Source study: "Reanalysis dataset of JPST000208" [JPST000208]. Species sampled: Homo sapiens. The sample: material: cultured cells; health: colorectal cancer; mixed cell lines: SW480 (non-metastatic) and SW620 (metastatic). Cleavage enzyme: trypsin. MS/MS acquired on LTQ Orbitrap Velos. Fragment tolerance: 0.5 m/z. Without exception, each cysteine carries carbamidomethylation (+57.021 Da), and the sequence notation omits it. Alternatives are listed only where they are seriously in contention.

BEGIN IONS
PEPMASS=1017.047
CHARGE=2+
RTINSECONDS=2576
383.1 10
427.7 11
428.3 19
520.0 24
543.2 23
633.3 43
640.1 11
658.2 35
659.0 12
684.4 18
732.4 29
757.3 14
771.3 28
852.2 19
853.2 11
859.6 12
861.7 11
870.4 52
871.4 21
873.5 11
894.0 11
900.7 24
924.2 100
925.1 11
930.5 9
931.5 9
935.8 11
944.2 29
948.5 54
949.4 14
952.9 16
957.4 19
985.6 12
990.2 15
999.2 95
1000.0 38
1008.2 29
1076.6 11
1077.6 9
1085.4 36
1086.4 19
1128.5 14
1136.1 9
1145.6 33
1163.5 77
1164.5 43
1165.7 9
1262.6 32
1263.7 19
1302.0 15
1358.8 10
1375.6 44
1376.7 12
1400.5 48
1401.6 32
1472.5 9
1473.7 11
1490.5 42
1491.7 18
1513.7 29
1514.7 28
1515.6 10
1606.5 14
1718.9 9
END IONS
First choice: GEKLDDLVSKSEVLGTQSK
Probability correct: 99%
Calculated mass: 2032.0688 Da; Bonds covered: 12 of 18; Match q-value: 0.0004; Protein: Synaptobrevin homolog YKT6 (YKT6, O15498); Taxon: Homo sapiens; Observed mass: 2032.079 Da; Residues whose order the peaks leave open: G1-E2, S11-E12, G15-K19
Interpreted peaks: 428.3 [b4], 520.0 [y5], 543.2 [b5], 633.3 [y6], 640.1 [b6-H2O], 658.2 [b6], 659.0 [b6 iso1], 732.4 [y7], 757.3 [b14++], 771.3 [b7], 852.2 [b8-H2O], 870.4 [b8], 871.4 [b8 iso1], 924.2 [y17++], 948.5 [y9], 949.4 [y9 iso1], 957.4 [b9], 1008.2 [precursor-H2O++], 1076.6 [y10], 1077.6 [y10 iso1], 1085.4 [b10], 1086.4 [b10 iso1], 1163.5 [y11], 1164.5 [y11 iso1], 1262.6 [y12], 1263.7 [y12 iso1], 1375.6 [y13], 1376.7 [y13 iso1], 1400.5 [b13], 1401.6 [b13 iso1], 1473.7 [y14-NH3], 1490.5 [y14], 1513.7 [b14], 1514.7 [b14 iso1], 1718.9 [y16]